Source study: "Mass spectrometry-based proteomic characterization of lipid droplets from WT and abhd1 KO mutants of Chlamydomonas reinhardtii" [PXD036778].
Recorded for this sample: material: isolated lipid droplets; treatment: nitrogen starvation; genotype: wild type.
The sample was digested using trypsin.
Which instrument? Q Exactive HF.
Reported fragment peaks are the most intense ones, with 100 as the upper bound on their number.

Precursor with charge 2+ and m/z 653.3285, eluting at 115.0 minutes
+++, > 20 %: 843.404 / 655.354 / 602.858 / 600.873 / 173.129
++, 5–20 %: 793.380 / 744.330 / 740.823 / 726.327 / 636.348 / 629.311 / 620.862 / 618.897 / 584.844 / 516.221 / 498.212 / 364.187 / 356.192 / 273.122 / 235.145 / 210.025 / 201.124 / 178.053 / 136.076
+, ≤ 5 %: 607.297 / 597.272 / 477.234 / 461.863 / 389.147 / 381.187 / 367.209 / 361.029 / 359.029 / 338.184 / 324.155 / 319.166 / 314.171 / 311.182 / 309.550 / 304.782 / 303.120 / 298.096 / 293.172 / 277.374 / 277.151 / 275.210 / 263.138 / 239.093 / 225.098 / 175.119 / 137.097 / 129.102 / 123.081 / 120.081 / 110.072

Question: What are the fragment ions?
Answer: immonium H 110.07, immonium Y 136.08, a_2 173.13, b_2 201.12, int VVD 314.17, y_3-H2O 338.18, y_3 356.19, b_3 364.19, int DLC[Carbamidomethyl] 389.15, int YVVD 477.23, y_4-H2O 498.21, y_4 516.22, y_5 629.31, y_6-H2O 726.33, y_6 744.33, y_7 843.40

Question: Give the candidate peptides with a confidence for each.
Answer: SIYVVDLC[Carbamidomethyl]HSL
Confidence: 99%

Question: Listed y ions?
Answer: y3, y4, y5, y6 and y7.

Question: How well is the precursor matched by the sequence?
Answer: By calculation the m/z is 653.3290, which means an error of -0.8 ppm.

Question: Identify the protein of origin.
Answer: Betaine lipid synthase (BTA1, Q6DN05), residues 117 to 127.